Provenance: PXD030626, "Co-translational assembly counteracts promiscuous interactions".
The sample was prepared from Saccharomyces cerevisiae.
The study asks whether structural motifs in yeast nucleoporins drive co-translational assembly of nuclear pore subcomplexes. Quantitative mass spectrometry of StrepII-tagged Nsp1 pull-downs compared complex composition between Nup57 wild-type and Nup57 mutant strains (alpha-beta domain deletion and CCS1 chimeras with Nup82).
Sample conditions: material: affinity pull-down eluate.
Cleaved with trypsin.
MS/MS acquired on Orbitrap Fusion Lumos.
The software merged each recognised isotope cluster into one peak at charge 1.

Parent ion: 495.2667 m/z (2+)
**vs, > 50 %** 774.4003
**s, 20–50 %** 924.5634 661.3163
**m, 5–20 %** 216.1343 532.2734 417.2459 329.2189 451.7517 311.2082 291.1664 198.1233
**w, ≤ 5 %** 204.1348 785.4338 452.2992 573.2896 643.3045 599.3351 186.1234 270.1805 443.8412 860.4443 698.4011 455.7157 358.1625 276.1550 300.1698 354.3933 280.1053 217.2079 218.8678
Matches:
  SKLEDIER: 0.99
Modifications: none
Chemical formula: C41H72N12O16
Share of listed intensity explained: 70%
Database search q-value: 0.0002
Protein match: Intracellular protein transport protein USO1 (USO1, P25386)
Protein positions: 1610-1617
Taxon: Saccharomyces cerevisiae
Matched peaks: 417.2459 y3, 532.2734 y4, 661.3163 y5, 774.4003 y6, 451.7517 y7^2, 216.1343 b2, 329.2189 b3, 573.2896 b5, 643.3045 y5-H2O, 198.1233 b2-H2O, 311.2082 b3-H2O, 358.1625 int LED